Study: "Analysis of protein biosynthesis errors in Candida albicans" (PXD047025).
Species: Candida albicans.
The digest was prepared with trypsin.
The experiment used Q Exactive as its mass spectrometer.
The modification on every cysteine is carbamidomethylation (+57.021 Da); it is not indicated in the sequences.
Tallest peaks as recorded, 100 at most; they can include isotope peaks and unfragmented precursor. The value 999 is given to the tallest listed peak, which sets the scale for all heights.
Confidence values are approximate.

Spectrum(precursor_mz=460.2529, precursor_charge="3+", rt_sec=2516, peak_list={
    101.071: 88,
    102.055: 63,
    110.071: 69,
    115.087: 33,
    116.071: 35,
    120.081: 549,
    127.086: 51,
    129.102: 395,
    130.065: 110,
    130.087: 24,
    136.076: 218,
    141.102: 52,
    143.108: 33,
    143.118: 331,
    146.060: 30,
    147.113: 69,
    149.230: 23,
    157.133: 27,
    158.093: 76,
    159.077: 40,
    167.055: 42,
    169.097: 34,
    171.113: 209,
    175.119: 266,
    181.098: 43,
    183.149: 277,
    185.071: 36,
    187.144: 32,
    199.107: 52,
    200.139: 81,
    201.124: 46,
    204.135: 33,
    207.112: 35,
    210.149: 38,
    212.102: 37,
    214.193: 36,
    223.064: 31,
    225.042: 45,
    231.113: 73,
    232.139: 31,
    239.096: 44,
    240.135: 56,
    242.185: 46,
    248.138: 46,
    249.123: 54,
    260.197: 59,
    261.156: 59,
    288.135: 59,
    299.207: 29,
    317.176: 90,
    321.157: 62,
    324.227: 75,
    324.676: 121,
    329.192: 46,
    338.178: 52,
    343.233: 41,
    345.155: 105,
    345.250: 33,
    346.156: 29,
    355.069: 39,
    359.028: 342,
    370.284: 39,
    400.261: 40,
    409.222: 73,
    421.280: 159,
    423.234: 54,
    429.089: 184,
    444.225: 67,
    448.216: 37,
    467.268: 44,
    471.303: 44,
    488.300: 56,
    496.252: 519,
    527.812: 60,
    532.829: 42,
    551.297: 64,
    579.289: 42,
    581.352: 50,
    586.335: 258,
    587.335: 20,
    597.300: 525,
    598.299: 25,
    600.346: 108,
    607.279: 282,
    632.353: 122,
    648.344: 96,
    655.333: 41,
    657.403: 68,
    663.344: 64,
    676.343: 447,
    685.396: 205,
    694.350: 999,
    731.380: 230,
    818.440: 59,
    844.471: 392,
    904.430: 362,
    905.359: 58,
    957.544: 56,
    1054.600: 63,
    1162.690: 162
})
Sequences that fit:
- KLTWGVPTSAYR 99%
PTMs: none; Chemical formula: C64H99N17O17; Theoretical neutral mass: 1377.7405 Da; Explained intensity: 36%; Species: Candida albicans; Measured neutral mass: 1377.737 Da
Interpreted peaks: 175.12 y1+, 338.18 y2+, 409.22 y3+, 496.25 y4+, 597.30 y5+, 694.35 y6+, 242.19 b2+, 343.23 b3+, 586.34 b5+, 685.40 b6+, 158.09 y1-NH3+, 321.16 y2-NH3+, 579.29 y5-H2O+, 676.34 y6-H2O+, 214.19 a2+, 657.40 a6+, 345.16 internal TWG, 444.23 internal TWGV, 136.08 imm(Y), 346.16 internal TWG 13C, 587.34 b5+ 13C, 598.30 y5+ 13C